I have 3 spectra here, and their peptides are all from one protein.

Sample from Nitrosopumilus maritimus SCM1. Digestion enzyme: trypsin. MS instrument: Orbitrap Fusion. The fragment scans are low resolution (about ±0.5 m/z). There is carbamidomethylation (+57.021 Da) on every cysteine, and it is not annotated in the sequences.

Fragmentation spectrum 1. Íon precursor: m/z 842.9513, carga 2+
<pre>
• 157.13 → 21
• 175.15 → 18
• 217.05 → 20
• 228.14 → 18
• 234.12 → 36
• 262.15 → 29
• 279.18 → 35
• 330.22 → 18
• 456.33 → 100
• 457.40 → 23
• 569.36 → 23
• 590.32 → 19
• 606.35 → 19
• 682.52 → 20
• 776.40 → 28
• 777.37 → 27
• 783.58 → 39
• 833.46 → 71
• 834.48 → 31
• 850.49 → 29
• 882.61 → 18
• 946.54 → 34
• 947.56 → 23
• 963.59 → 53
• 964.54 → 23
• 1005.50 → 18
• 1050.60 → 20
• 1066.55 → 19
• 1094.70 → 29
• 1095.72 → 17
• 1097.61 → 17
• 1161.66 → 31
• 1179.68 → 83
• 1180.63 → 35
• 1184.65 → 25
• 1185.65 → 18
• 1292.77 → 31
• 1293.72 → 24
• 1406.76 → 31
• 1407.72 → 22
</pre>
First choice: AISAIHQEISEINFI 99%
Explained peaks:
a2: 157.13
y2-NH3: 262.15
y2: 279.18
b5: 456.33
b5 iso1: 457.40
b11^2: 590.32
y10-H2O^2: 606.35
b8: 850.49
b9-NH3 or y8-H2O: 946.54
b9: 963.59
y8: 964.54
b10: 1050.60
b11-H2O: 1161.66
b11: 1179.68
b11 iso1: 1180.63
b12: 1292.77
b12 iso1: 1293.72
b13: 1406.76
b13 iso1: 1407.72

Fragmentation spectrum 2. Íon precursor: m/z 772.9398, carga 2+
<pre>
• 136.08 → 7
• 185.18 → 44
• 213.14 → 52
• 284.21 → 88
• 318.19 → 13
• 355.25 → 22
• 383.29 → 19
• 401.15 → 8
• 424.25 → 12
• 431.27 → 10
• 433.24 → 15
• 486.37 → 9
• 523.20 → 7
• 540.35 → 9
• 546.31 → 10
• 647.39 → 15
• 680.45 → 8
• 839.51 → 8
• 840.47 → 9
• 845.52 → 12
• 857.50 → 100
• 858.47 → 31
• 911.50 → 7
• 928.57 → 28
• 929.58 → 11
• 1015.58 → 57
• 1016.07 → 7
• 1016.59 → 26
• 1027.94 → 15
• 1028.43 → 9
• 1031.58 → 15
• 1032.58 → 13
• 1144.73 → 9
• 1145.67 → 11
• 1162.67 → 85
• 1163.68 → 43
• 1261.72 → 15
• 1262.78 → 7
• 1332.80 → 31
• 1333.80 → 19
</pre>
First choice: VIAVFSAPLTLDNGK 99%
Explained peaks:
a2: 185.18
b2: 213.14
b3: 284.21
y3: 318.19
a4: 355.25
b4: 383.29
y4: 433.24
y5: 546.31
y6: 647.39
y8-H2O: 839.51
y8-NH3: 840.47
y8: 857.50
y8 iso1: 858.47
y9-NH3: 911.50
y9: 928.57
y9 iso1: 929.58
y10: 1015.58
y11-H2O: 1144.73
y11-NH3: 1145.67
y11: 1162.67
y11 iso1: 1163.68
y12: 1261.72
y12 iso1: 1262.78
y13: 1332.80
y13 iso1: 1333.80

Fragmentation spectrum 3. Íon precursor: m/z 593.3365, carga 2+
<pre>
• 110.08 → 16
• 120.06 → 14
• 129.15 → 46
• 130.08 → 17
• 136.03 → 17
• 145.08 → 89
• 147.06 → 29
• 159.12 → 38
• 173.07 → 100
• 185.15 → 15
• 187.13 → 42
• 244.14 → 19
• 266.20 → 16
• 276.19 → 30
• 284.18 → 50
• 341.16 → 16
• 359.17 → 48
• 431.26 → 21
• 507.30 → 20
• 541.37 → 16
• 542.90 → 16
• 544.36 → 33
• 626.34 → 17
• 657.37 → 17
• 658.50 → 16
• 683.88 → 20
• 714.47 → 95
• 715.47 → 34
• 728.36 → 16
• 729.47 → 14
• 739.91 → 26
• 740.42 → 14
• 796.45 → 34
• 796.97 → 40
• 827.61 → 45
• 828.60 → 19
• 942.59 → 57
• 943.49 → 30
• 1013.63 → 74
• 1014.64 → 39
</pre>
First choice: TAADLGILFHK 99%
Explained peaks:
imm(H): 110.08
imm(F): 120.06
y1-H2O: 129.15
a2: 145.08
y1: 147.06
b2: 173.07
b3: 244.14
y2-H2O: 266.20
y2: 284.18
b4-H2O: 341.16
b4: 359.17
y3: 431.26
y9^2: 507.30
y10^2: 542.90
y4: 544.36
y5: 657.37
y6: 714.47
y6 iso1: 715.47
y7: 827.61
y7 iso1: 828.60
y8: 942.59
y8 iso1: 943.49
y9: 1013.63
y9 iso1: 1014.64

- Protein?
  Aspartate/glutamate/uridylate kinase (Nmar_0193, A9A1W8).

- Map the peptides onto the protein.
  VIAVFSAPLTLDNGK (37-51), TAADLGILFHK (220-230), AISAIHQEISEINFI (457-471).

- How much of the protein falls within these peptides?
  Sequence coverage: 41/471 residues, 9%.